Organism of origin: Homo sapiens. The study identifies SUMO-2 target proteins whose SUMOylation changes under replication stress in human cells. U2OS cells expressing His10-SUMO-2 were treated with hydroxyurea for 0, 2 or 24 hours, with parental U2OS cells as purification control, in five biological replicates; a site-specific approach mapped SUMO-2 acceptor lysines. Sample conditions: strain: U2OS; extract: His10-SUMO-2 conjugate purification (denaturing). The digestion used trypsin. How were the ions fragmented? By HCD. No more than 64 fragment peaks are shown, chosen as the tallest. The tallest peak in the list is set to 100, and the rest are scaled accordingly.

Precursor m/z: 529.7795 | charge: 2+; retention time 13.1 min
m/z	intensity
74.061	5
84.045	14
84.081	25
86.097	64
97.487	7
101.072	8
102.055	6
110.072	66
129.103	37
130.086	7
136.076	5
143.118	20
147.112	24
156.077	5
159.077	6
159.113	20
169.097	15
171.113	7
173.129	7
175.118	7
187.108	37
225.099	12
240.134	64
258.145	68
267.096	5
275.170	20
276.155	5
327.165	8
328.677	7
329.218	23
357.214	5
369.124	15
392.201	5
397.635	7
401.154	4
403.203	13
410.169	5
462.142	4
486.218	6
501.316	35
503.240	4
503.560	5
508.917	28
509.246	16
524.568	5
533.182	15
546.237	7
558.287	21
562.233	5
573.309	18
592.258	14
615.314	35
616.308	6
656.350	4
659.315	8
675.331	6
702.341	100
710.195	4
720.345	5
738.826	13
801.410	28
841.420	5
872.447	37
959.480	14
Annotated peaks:
m/z 84.045: imm(Q-NH3)
m/z 84.081: imm(K-NH3)
m/z 101.072: imm(Q)
m/z 129.103: y1-H2O
m/z 130.086: y1-NH3
m/z 143.118: internal AV-CO
m/z 147.112: y1
m/z 159.077: internal SA
m/z 159.113: a2
m/z 169.097: b2-H2O
m/z 171.113: internal AV
m/z 187.108: b2
m/z 240.134: b3-H2O
m/z 258.145: b3
m/z 275.170: y2
m/z 329.218: a4
m/z 357.214: b4
m/z 392.201: y8-H2O 2+
m/z 558.287: y5
m/z 615.314: y6
m/z 702.341: y7
m/z 801.410: y8
m/z 872.447: y9
m/z 959.480: y10
Interpretation: VSAVSGPADQK (confidence 99%)
Mods: none; Chemical formula: C44H75N13O17; Monoisotopic mass: 1057.5404 Da; Mass error: +3.8 ppm; Explained intensity: 58%; Source protein: Centrosome-associated protein ALMS1 (ALMS1, Q8TCU4); Order not fixed by the main ion series: P7-D9